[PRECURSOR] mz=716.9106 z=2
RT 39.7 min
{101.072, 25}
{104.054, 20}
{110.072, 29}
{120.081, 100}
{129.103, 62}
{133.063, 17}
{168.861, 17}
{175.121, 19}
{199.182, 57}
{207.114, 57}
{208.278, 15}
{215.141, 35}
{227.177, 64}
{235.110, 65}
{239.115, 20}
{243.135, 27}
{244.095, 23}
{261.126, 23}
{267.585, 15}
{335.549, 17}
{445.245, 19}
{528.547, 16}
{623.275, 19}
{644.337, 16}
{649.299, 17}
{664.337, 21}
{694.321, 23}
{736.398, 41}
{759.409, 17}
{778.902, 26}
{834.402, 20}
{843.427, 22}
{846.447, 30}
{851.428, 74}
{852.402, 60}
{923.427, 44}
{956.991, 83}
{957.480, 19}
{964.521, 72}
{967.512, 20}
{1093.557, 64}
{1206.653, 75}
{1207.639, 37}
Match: ILLELDGEYIVR (high, 99%)
Mods: none; Calculated monoisotopic mass: 1431.7973 Da; Error: +6.5 ppm; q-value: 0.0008; Protein match: NADH-quinone oxidoreductase subunit D (nuoD, A0A4P6HLG8)
Ion assignments: 175.121: y1 | 199.182: a2 | 227.177: b2 | 736.398: y6 | 834.402: y7-NH3 | 851.428: y7 | 964.521: y8 | 1093.557: y9 | 1206.653: y10

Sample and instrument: Digestion enzyme: trypsin. How were the spectra acquired? On Orbitrap Exploris 480, using HCD.